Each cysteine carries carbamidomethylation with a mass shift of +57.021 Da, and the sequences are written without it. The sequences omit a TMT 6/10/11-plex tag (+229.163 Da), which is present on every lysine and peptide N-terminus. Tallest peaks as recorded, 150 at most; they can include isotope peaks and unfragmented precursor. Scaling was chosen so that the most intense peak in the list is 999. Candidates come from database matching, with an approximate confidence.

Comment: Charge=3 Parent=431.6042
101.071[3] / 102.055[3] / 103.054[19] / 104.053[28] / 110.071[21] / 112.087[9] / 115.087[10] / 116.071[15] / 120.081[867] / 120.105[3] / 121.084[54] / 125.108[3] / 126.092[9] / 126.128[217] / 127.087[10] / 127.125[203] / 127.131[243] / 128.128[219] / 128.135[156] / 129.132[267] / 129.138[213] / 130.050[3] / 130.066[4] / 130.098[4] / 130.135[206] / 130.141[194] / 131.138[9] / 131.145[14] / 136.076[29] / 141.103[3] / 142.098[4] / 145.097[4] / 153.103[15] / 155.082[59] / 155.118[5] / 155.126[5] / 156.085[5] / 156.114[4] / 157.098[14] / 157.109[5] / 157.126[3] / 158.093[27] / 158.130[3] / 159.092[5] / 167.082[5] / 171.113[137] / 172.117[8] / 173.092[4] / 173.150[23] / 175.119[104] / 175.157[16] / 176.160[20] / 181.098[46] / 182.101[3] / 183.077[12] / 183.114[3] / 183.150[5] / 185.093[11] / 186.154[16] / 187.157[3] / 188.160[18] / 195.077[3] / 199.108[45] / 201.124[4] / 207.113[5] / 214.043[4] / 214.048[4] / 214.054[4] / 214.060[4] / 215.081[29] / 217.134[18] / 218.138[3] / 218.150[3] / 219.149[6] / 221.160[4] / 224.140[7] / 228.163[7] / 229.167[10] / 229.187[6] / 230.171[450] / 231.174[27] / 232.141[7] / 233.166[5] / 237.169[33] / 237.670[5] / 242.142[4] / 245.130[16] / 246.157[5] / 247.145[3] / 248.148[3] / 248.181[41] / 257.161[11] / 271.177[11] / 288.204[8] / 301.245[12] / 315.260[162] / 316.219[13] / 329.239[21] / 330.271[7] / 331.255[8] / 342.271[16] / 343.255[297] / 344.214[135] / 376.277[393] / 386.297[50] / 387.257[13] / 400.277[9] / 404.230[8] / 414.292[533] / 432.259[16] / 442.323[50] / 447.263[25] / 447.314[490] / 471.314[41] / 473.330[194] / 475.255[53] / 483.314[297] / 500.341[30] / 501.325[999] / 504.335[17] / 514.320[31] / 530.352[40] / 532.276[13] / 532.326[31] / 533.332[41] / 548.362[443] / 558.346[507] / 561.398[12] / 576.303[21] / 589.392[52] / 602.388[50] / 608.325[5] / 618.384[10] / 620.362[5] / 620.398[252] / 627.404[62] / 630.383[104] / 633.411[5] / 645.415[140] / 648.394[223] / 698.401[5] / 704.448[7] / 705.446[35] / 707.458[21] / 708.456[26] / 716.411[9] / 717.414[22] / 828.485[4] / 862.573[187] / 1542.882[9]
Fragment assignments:
- y1+, 376.277
- y2+, 447.314
- y3+, 548.362
- y4+, 645.415
- b1+, 343.255
- b2+, 414.292
- b3+, 501.325
- b4+, 648.394
- y3-H2O+, 530.352
- y4-H2O+, 627.404
- b3-H2O+, 483.314
- b4-H2O+, 630.383
- b6-H2O+, 828.485
- a1+, 315.260
- a2+, 386.297
- a3+, 473.330
- a4+, 620.398
- int TA-CO, 145.097
- int TA-H2O, 155.082
- int PT-CO, 171.113
- int TA, 173.092
- int PT-H2O, 181.098
- int PT, 199.108
- int FP-CO, 217.134
- int FP, 245.130
- imm(F), 120.081
- tag ion, 230.171
- reporter ion, 126.128
- reporter ion, 127.125
- reporter ion, 127.131
- reporter ion, 128.128
- reporter ion, 128.135
- reporter ion, 129.132
- reporter ion, 129.138
- reporter ion, 130.135
- reporter ion, 130.141
- reporter ion, 131.138
- reporter ion, 131.145
- imm(F) 13C, 121.084
- int TA-H2O 13C, 156.085
- int PT-CO 13C, 172.117
- int PT-H2O 13C, 182.101
- int FP-CO 13C, 218.138
- tag ion 13C, 231.174
Ranking:
1. IASFPTAK | 0.99
Modified residues: only the fixed ones
Chemical formula: C55[13C]8H103N11[15N]2O15
Error: +0.2 ppm
Backbone bonds with an ion: 7 of 7
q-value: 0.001
Protein: G-rich sequence factor 1 (GRSF1, Q12849)
Protein's organism: Homo sapiens
Neutral mass: 1291.791 Da

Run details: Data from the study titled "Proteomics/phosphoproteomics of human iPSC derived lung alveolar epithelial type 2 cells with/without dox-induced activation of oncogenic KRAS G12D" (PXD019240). Sample origin: Homo sapiens. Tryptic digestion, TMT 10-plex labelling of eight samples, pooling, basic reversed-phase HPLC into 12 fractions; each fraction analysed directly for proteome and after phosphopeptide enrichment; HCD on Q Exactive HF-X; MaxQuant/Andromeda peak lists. Sample conditions: strain: iPSC line with NKX2-1 GFP and SFTPC tdTomato reporters; material: iPSC-derived alveolar epithelial type 2 cells; genotype: doxycycline-inducible KRAS G12D in AAVS1; extract: whole proteome; tmt mix: doxycycline vs vehicle. The digestion used trypsin. The peptides were measured on Q Exactive HF-X. Multiply charged fragments may be listed at their singly charged m/z, since the data were charge-deconvoluted.